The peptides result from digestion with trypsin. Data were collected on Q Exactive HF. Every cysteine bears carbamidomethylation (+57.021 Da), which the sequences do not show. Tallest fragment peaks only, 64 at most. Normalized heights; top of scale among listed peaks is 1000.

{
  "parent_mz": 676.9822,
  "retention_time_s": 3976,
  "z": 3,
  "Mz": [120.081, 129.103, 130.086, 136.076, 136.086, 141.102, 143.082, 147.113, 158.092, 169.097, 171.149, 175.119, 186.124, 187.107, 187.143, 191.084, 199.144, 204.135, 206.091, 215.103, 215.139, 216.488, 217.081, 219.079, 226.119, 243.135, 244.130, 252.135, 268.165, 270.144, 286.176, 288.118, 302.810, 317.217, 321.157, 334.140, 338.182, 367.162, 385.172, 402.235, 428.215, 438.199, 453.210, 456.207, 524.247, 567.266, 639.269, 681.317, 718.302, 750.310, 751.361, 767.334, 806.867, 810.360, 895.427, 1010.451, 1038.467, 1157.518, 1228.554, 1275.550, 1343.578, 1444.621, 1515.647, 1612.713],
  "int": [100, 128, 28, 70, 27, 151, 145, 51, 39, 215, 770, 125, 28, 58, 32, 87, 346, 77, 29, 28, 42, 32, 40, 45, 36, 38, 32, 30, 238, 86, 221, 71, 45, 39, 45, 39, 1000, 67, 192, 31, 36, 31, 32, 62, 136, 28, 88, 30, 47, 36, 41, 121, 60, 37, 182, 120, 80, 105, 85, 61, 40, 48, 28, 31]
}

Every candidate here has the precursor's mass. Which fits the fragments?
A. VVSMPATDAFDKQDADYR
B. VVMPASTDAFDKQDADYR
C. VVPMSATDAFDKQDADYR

A, sequence VVSMPATDAFDKQDADYR.

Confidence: secure
Explained peaks: 120.081 [immonium F]; 136.076 [immonium Y]; 141.102 [PA-CO internal]; 158.092 [y1-NH3]; 169.097 [PA internal]; 171.149 [a2]; 175.119 [y1]; 187.107 [VS internal]; 191.084 [SM-CO internal]; 199.144 [b2]; 217.081 [TD internal]; 219.079 [SM internal]; 244.130 [DK internal]; 252.135 [PAT-H2O internal]; 268.165 [b3-H2O]; 270.144 [PAT internal]; 286.176 [b3]; 288.118 [ATD internal]; 321.157 [y2-NH3]; 334.140 [DAF internal]; 338.182 [y2]; 385.172 [PATD internal]; 453.210 [y3]; 456.207 [PATDA internal]; 524.247 [y4]; 639.269 [y5]; 750.310 [y6-NH3]; 767.334 [y6]; 806.867 [y14++]; 895.427 [y7]; 1010.451 [y8]; 1157.518 [y9]; 1228.554 [y10]; 1343.578 [y11]; 1444.621 [y12]; 1515.647 [y13]; 1612.713 [y14]